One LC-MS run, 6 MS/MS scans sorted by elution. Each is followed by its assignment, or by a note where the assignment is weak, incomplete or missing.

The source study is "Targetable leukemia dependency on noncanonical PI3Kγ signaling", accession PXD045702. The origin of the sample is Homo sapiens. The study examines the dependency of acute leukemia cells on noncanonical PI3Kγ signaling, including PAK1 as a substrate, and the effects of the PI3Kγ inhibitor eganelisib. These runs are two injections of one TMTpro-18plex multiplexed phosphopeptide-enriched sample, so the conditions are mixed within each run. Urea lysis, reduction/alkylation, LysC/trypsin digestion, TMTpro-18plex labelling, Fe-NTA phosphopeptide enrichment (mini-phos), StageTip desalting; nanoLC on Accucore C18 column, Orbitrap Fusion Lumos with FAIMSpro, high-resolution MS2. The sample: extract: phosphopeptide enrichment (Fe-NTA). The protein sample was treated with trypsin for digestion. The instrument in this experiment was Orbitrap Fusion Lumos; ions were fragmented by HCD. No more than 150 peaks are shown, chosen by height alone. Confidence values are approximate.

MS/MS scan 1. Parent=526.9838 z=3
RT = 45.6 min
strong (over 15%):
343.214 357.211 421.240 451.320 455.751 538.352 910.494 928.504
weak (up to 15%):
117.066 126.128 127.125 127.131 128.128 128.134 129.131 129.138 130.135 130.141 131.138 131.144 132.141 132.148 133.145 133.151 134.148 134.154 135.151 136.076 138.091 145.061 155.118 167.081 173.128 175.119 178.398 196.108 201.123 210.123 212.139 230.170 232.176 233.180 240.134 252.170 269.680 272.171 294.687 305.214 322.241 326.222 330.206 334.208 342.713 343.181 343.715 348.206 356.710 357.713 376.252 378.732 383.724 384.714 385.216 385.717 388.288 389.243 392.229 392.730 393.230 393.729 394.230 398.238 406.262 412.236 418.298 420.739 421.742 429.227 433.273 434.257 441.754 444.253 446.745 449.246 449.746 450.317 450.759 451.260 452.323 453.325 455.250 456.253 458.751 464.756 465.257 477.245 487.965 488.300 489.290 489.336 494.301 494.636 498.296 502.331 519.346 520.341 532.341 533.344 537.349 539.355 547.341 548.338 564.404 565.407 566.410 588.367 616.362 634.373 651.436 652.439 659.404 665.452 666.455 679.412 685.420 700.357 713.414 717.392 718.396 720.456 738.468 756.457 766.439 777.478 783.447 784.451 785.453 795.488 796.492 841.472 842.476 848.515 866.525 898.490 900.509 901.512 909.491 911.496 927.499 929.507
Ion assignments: 117.066 internal GS-CO, 126.128 reporter ion, 127.125 reporter ion, 127.131 reporter ion, 128.128 reporter ion, 128.134 reporter ion, 129.131 reporter ion, 129.138 reporter ion, 130.135 reporter ion, 130.141 reporter ion, 131.138 reporter ion, 131.144 reporter ion, 132.141 reporter ion, 132.148 reporter ion, 133.145 reporter ion, 133.151 reporter ion, 134.148 reporter ion, 134.154 reporter ion, 135.151 reporter ion, 145.061 internal GS, 167.081 internal S[-18.0106]P, 173.128 internal SI-CO, 201.123 internal SI, 269.680 y2(2+), 305.214 cleaved tag, 326.222 y3(2+), 389.243 y5-H2O(2+), 406.262 a1, 434.257 b1, 451.320 y1, 452.323 y1 13C, 453.325 y1 13C2, 519.346 a2, 520.341 y2-H2O, 538.352 y2, 539.355 y2 13C, 547.341 b2, 588.367 a3, 616.362 b3, 651.436 y3, 652.439 y3 13C, 685.420 a4, 713.414 b4, 720.456 y4-H2O, 738.468 y4, 756.457 a5, 766.439 b5-H2O, 777.478 y5-H2O, 784.451 b5, 785.453 b5 13C, 795.488 y5, 796.492 y5 13C, 841.472 b6, 842.476 b6 13C, 848.515 y6-H2O, 866.525 y6, 900.509 a7, 901.512 a7 13C, 910.494 b7-H2O, 911.496 b7-H2O 13C, 928.504 b7, 929.507 b7 13C
Peptide call: [+304.2071]-ELS[-18.0106]PAGSISK[+304.2071]
ID confidence: 0.85
Alternatives: anything else - 0.15
Modifications: a TMTpro tag on the N-terminus, dehydration on S3 and a TMTpro tag on K10 | Cleavages seen: 9 of 9

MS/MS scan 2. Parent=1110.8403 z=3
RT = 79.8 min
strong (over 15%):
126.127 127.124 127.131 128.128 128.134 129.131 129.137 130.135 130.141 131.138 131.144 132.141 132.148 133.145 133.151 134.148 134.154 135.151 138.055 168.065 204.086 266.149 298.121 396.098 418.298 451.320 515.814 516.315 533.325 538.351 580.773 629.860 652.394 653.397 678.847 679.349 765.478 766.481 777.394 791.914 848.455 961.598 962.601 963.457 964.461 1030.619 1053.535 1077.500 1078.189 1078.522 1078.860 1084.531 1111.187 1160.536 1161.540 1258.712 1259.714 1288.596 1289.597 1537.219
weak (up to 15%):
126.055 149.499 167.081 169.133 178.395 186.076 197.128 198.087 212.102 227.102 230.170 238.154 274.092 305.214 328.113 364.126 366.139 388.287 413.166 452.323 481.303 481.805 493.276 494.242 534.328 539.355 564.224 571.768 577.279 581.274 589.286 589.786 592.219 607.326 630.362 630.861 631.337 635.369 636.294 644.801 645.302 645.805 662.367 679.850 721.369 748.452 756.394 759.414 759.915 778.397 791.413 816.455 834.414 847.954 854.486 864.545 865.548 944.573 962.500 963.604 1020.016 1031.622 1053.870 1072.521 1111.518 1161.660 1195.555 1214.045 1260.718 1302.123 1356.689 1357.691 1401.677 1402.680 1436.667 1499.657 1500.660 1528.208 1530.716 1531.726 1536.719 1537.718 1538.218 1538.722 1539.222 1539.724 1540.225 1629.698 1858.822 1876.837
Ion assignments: 126.127 reporter ion, 127.124 reporter ion, 127.131 reporter ion, 128.128 reporter ion, 128.134 reporter ion, 129.131 reporter ion, 129.137 reporter ion, 130.135 reporter ion, 130.141 reporter ion, 131.138 reporter ion, 131.144 reporter ion, 132.141 reporter ion, 132.148 reporter ion, 133.145 reporter ion, 133.151 reporter ion, 134.148 reporter ion, 134.154 reporter ion, 135.151 reporter ion, 169.133 internal PV-CO, 197.128 internal PV, 227.102 internal EP, 305.214 cleaved tag, 364.126 internal S[+79.9663]PV, 396.098 internal PMS[+79.9663], 418.298 b1, 451.320 y1, 452.323 y1 13C, 481.303 y6(2+), 481.805 y6(2+) 13C, 515.814 y7-H3PO4(2+), 516.315 y7-H3PO4(2+) 13C, 533.325 b2, 534.328 b2 13C, 538.351 y2, 539.355 y2 13C, 592.219 internal PMS[+79.9663]PV, 629.860 y9-H3PO4(2+), 630.362 y9-H3PO4(2+) 13C, 630.861 y9-H3PO4(2+) 13C2, 635.369 y3-NH3, 652.394 y3, 653.397 y3 13C, 662.367 b3, 678.847 y9(2+), 679.349 y9(2+) 13C, 679.850 y9(2+) 13C2, 748.452 y4-NH3, 765.478 y4, 766.481 y4 13C, 777.394 b4, 778.397 b4 13C, 834.414 b5, 864.545 y5, 865.548 y5 13C, 944.573 y6-NH3, 961.598 y6, 962.601 y6 13C, 963.457 b6, 963.604 y6 13C2, 964.461 b6 13C, 1030.619 y7-H3PO4, 1031.622 y7-H3PO4 13C, 1077.500 b7, 1160.536 b8-H3PO4, 1161.540 b8-H3PO4 13C, 1161.660 y8-H3PO4, 1258.712 y9-H3PO4, 1259.714 y9-H3PO4 13C, 1260.718 y9-H3PO4 13C2, 1288.596 b9-H3PO4, 1289.597 b9-H3PO4 13C, 1356.689 y9, 1357.691 y9 13C, 1401.677 b10-H3PO4, 1402.680 b10-H3PO4 13C, 1499.657 b10, 1500.660 b10 13C, 1530.716 b11-H3PO4, 1531.726 b11-H3PO4 13C
Peptide call: [+304.2071]-IDEDGENT[+79.9663]QIEDTEPMS[+79.9663]PVLNSK[+304.2071] as its M+1 isotope
ID confidence: 0.99
Alternatives: nothing close
Modifications: a TMTpro tag on the N-terminus, phosphorylation on T8, phosphorylation on S17 and a TMTpro tag on K23 | Cleavages seen: 15 of 22

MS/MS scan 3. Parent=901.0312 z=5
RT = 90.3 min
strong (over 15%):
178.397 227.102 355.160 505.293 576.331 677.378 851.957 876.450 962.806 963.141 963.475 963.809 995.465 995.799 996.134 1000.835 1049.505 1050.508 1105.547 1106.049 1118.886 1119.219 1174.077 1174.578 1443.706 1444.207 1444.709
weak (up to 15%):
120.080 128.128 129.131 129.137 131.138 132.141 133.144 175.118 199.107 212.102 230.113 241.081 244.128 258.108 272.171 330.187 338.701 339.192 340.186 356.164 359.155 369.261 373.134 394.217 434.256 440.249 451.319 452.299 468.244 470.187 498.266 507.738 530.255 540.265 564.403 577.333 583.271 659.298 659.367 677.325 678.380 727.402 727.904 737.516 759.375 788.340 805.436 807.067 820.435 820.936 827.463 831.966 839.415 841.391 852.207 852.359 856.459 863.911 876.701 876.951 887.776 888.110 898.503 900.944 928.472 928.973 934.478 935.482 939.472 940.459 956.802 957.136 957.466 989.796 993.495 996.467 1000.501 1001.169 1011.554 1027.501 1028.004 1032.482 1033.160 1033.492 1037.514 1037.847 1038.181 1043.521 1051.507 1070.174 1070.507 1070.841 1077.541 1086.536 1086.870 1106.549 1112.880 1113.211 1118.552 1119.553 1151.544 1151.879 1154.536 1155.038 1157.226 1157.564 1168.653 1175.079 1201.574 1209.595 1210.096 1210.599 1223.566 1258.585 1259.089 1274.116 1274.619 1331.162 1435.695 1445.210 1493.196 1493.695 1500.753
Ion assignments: 128.128 reporter ion, 129.131 reporter ion, 129.137 reporter ion, 131.138 reporter ion, 132.141 reporter ion, 133.144 reporter ion, 175.118 y1, 244.128 internal AAT, 340.186 internal LPE, 355.160 internal PEQ, 356.164 internal PEQ 13C, 359.155 internal TQE, 373.134 internal QED, 434.256 b1, 468.244 internal PEQL, 470.187 internal QEDP, 505.293 b2, 540.265 internal PELEA, 576.331 b3, 577.333 b3 13C, 659.367 b4-H2O, 677.325 internal PELEAH, 677.378 b4, 678.380 b4 13C, 727.402 y12(2+), 727.904 y12(2+) 13C, 805.436 b5, 820.435 y14(2+), 820.936 y14(2+) 13C, 876.450 y15-NH3(2+), 876.951 y15-NH3(2+) 13C, 928.472 y16(2+), 928.973 y16(2+) 13C, 934.478 b6, 935.482 b6 13C, 995.465 y26(3+), 995.799 y26(3+) 13C, 996.134 y26(3+) 13C2, 996.467 y26(3+) 13C3, 1027.501 y18-H3PO4(2+), 1028.004 y18-H3PO4(2+) 13C, 1032.482 b7-NH3, 1033.160 y27(3+), 1033.492 y27(3+) 13C, 1049.505 b7, 1050.508 b7 13C, 1051.507 b7 13C2, 1105.547 y20-H3PO4(2+), 1106.049 y20-H3PO4(2+) 13C, 1106.549 y20-H3PO4(2+) 13C2, 1154.536 y20(2+), 1155.038 y20(2+) 13C, 1168.653 y10, 1174.077 y21-H3PO4(2+), 1174.578 y21-H3PO4(2+) 13C, 1175.079 y21-H3PO4(2+) 13C2, 1209.595 b20-H3PO4(2+), 1210.096 b20-H3PO4(2+) 13C, 1210.599 b20-H3PO4(2+) 13C2, 1258.585 b20(2+), 1259.089 b20(2+) 13C, 1274.116 b21-H3PO4(2+), 1274.619 b21-H3PO4(2+) 13C, 1443.706 y26-H3PO4(2+), 1444.207 y26-H3PO4(2+) 13C, 1444.709 y26-H3PO4(2+) 13C2, 1445.210 y26-H3PO4(2+) 13C3
Peptide call: [+304.2071]-EAATQEDPEQLPELEAHGVS[+79.9663]ESEGEERPVAEEEILLR as its M+1 isotope
ID confidence: 0.85
Alternatives: [+304.2071]-EAATQEDPEQLPELEAHGVSES[+79.9663]EGEERPVAEEEILLR as its M+1 isotope - 0.15
Modifications: a TMTpro tag on the N-terminus and phosphorylation on S20 | Cleavages seen: 16 of 36

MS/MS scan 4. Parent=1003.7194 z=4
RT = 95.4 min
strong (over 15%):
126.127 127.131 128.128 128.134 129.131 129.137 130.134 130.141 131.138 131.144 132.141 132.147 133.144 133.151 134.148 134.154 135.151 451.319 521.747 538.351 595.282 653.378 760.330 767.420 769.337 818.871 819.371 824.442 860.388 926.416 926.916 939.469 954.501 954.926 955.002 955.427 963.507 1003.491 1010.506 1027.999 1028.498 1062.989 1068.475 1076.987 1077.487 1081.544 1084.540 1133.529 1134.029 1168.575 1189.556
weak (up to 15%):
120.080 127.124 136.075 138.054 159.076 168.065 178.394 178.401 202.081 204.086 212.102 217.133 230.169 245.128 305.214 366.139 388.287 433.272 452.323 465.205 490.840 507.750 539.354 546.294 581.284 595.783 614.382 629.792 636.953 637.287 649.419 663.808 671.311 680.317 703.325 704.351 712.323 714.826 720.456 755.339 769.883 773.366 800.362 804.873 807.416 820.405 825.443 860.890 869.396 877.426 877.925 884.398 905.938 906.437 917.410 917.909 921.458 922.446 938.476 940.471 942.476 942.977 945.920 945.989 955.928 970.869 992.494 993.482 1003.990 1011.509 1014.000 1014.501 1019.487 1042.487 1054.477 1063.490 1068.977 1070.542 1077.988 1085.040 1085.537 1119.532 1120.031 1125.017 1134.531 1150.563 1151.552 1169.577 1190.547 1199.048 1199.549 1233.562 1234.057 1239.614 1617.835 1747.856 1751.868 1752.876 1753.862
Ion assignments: 120.080 F immonium, 126.127 reporter ion, 127.124 reporter ion, 127.131 reporter ion, 128.128 reporter ion, 128.134 reporter ion, 129.131 reporter ion, 129.137 reporter ion, 130.134 reporter ion, 130.141 reporter ion, 131.138 reporter ion, 131.144 reporter ion, 132.141 reporter ion, 132.147 reporter ion, 133.144 reporter ion, 133.151 reporter ion, 134.148 reporter ion, 134.154 reporter ion, 135.151 reporter ion, 159.076 internal SA, 202.081 internal SN, 217.133 internal PF-CO, 245.128 internal PF, 305.214 cleaved tag, 451.319 y1, 452.323 y1 13C, 465.205 b5(2+), 521.747 b6(2+), 538.351 y2, 539.354 y2 13C, 546.294 b7-H3PO4(2+), 595.282 b7(2+), 595.783 b7(2+) 13C, 629.792 b8-H2O(2+), 653.378 y3, 680.317 b9-H2O(2+), 760.330 b10-H2O(2+), 767.420 y4, 769.337 b10(2+), 769.883 b11-H3PO4(2+), 800.362 b4, 807.416 y5-NH3, 818.871 b11(2+), 819.371 b11(2+) 13C, 820.405 b12-H3PO4(2+), 824.442 y5, 825.443 y5 13C, 860.388 b12-H2O(2+), 860.890 b12-H2O(2+) 13C, 869.396 b12(2+), 877.426 b13-H3PO4(2+), 877.925 b13-H3PO4(2+) 13C, 905.938 b14-H3PO4(2+), 906.437 b14-H3PO4(2+) 13C, 917.410 b13-H2O(2+), 917.909 b13-H2O(2+) 13C, 921.458 y6-H2O, 922.446 y6-NH3, 926.416 b13(2+), 926.916 b13(2+) 13C, 939.469 y6, 940.471 y6 13C, 945.920 b14-H2O(2+), 954.926 b14(2+), 955.427 b14(2+) 13C, 955.928 b14(2+) 13C2, 992.494 y7-H2O, 993.482 y7-NH3, 1010.506 y7, 1011.509 y7 13C, 1027.999 b16-H3PO4(2+), 1028.498 b16-H3PO4(2+) 13C, 1042.487 b6, 1068.475 b16-NH3(2+), 1068.977 b16-NH3(2+) 13C, 1076.987 b16(2+), 1077.487 b16(2+) 13C, 1077.988 b16(2+) 13C2, 1081.544 y8, 1084.540 b17-H3PO4(2+), 1085.040 b17-H3PO4(2+) 13C, 1085.537 b17-H3PO4(2+) 13C2, 1125.017 b17-NH3(2+), 1133.529 b17(2+), 1134.029 b17(2+) 13C, 1134.531 b17(2+) 13C2, 1150.563 y9-H2O, 1168.575 y9, 1169.577 y9 13C, 1189.556 b7, 1199.048 b18(2+), 1199.549 b18(2+) 13C, 1233.562 b19-H2O(2+), 1234.057 b19-H2O(2+) 13C, 1239.614 y10
Peptide call: [+304.2071]-RGS[+79.9663]DELFSTC[+57.0215]VTNGPFIMSSNSASAAN[+0.9840]GNDSK[+304.2071] as its M+1 isotope
ID confidence: 0.90
Alternatives: nothing close
Modifications: a TMTpro tag on the N-terminus, phosphorylation on S3, carbamidomethylation on C10, deamidation on N27 and a TMTpro tag on K32 | Cleavages seen: 22 of 31

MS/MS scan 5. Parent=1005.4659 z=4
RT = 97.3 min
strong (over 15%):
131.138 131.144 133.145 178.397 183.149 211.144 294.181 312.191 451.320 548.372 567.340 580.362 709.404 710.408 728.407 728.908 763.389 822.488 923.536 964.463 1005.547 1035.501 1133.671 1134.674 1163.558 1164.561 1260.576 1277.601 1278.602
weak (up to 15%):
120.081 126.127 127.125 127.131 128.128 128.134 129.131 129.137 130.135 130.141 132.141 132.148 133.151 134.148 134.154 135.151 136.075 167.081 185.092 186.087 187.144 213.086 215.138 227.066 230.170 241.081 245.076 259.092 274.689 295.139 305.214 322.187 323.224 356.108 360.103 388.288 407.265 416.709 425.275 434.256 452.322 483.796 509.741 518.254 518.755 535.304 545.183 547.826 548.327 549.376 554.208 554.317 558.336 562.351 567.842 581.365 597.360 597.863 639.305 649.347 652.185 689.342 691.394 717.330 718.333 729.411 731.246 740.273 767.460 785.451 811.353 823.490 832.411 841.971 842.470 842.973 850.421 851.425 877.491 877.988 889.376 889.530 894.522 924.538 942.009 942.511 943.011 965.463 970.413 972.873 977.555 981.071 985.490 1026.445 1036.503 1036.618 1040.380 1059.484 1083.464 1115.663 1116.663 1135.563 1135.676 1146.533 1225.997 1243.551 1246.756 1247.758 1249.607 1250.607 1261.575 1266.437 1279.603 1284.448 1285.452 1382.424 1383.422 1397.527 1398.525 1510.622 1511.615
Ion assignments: 126.127 reporter ion, 127.125 reporter ion, 127.131 reporter ion, 128.128 reporter ion, 128.134 reporter ion, 129.131 reporter ion, 129.137 reporter ion, 130.135 reporter ion, 130.141 reporter ion, 131.138 reporter ion, 131.144 reporter ion, 132.141 reporter ion, 132.148 reporter ion, 133.145 reporter ion, 133.151 reporter ion, 134.148 reporter ion, 134.154 reporter ion, 135.151 reporter ion, 183.149 internal LP-CO, 186.087 internal NA, 187.144 internal LT-CO, 211.144 internal LP, 215.138 internal LT, 241.081 internal EE-H2O, 245.076 internal Q[+0.9840]D, 259.092 internal EE, 294.181 internal PLT-H2O, 305.214 cleaved tag, 312.191 internal PLT, 360.103 internal DED, 425.275 internal LPLT, 434.256 b1, 451.320 y1, 452.322 y1 13C, 535.304 b2, 554.317 internal PLTLE, 558.336 y7-H2O(2+), 562.351 y2-H2O, 567.340 y7(2+), 567.842 y7(2+) 13C, 580.362 y2, 581.365 y2 13C, 649.347 b3, 652.185 internal PS[+79.9663]EEE, 691.394 y3-H2O, 709.404 y3, 710.408 y3 13C, 763.389 b4, 822.488 y4, 823.490 y4 13C, 832.411 b5-H2O, 850.421 b5, 851.425 b5 13C, 923.536 y5, 924.538 y5 13C, 964.463 b6, 965.463 b6 13C, 1035.501 b7, 1036.503 b7 13C, 1036.618 y6, 1115.663 y7-H2O, 1116.663 y7-H2O 13C, 1133.671 y7, 1134.674 y7 13C, 1135.563 a8, 1135.676 y7 13C2, 1146.533 b8-NH3, 1163.558 b8, 1164.561 b8 13C, 1246.756 y8, 1247.758 y8 13C, 1249.607 a9, 1250.607 a9 13C, 1260.576 b9-NH3, 1261.575 b9-NH3 13C, 1277.601 b9, 1278.602 b9 13C, 1279.603 b9 13C2
Peptide call: [+304.2071]-ETNNSNAQNPS[+79.9663]EEEGEGQ[+0.9840]DEDILPLTLEEK[+304.2071]
ID confidence: 0.60
Alternatives: [+304.2071]-ETNNSNAQNPS[+79.9663]EEEGEGQDEDILPLTLEEK[+304.2071] as its M+1 isotope - 0.30

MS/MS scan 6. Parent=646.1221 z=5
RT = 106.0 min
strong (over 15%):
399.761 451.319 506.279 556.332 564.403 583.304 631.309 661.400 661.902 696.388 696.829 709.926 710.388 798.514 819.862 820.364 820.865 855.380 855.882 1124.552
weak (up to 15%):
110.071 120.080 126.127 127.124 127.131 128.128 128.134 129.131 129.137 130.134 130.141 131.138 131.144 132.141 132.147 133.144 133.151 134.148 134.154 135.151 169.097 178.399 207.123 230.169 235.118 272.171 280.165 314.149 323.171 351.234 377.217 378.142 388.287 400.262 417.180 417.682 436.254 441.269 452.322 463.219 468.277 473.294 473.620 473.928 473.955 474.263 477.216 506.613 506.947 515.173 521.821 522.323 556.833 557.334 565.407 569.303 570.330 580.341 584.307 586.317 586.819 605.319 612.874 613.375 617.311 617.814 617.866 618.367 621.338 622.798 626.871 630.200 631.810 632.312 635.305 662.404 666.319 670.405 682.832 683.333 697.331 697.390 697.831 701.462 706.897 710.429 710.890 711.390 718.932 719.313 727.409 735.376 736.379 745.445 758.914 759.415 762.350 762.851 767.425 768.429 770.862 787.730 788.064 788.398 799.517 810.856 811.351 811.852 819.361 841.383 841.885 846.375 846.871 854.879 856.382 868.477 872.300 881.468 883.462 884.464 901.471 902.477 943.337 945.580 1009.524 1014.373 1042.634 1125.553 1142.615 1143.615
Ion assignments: 110.071 H immonium, 120.080 F immonium, 126.127 reporter ion, 127.124 reporter ion, 127.131 reporter ion, 128.128 reporter ion, 128.134 reporter ion, 129.131 reporter ion, 129.137 reporter ion, 130.134 reporter ion, 130.141 reporter ion, 131.138 reporter ion, 131.144 reporter ion, 132.141 reporter ion, 132.147 reporter ion, 133.144 reporter ion, 133.151 reporter ion, 134.148 reporter ion, 134.154 reporter ion, 135.151 reporter ion, 169.097 internal AP, 207.123 internal PH-CO, 235.118 internal PH, 351.234 y3(2+), 378.142 internal PLS[+79.9663], 399.761 y4(2+), 400.262 y4(2+) 13C, 451.319 y1, 452.322 y1 13C, 468.277 b1, 473.294 y5(2+), 473.928 y9(3+), 474.263 y9(3+) 13C, 506.279 y10(3+), 506.613 y10(3+) 13C, 506.947 y10(3+) 13C2, 515.173 internal DHMM, 521.821 y6(2+), 522.323 y6(2+) 13C, 556.332 y7-H3PO4(2+), 556.833 y7-H3PO4(2+) 13C, 557.334 y7-H3PO4(2+) 13C2, 564.403 y2, 565.407 y2 13C, 583.304 b2, 584.307 b2 13C, 605.319 y7(2+), 612.874 y8-H3PO4(2+), 613.375 y8-H3PO4(2+) 13C, 622.798 b8-NH3(2+), 631.309 b8(2+), 631.810 b8(2+) 13C, 632.312 b8(2+) 13C2, 661.400 y9-H3PO4(2+), 661.902 y9-H3PO4(2+) 13C, 662.404 y9-H3PO4(2+) 13C2, 696.388 b3, 696.829 b9(2+), 697.331 b9(2+) 13C, 697.390 b3 13C, 697.831 b9(2+) 13C2, 701.462 y3, 709.926 y10-H3PO4(2+), 710.388 y9(2+), 710.429 y10-H3PO4(2+) 13C, 710.890 y9(2+) 13C, 711.390 y9(2+) 13C2, 719.313 internal PPLS[+79.9663]PF, 745.445 y11-H3PO4(2+), 758.914 y10(2+), 759.415 y10(2+) 13C, 762.350 b10(2+), 762.851 b10(2+) 13C, 767.425 b4, 768.429 b4 13C, 798.514 y4, 799.517 y4 13C, 810.856 b11-H2O(2+), 811.351 b11-NH3(2+), 811.852 b11-NH3(2+) 13C, 819.862 b11(2+), 820.364 b11(2+) 13C, 820.865 b11(2+) 13C2, 846.375 b12-H2O(2+), 846.871 b12-NH3(2+), 855.380 b12(2+), 855.882 b12(2+) 13C, 856.382 b12(2+) 13C2, 868.477 y13-H3PO4(2+), 881.468 b5, 945.580 y5, 1009.524 b6, 1042.634 y6, 1124.552 b7, 1125.553 b7 13C
Peptide call: [+304.2071]-YDLANQDHMMDAPPLS[+79.9663]PFPHIK[+304.2071] as its M+1 isotope
ID confidence: 0.99
Alternatives: nothing close
Modifications: a TMTpro tag on the N-terminus, phosphorylation on S16 and a TMTpro tag on K22 | Cleavages seen: 20 of 21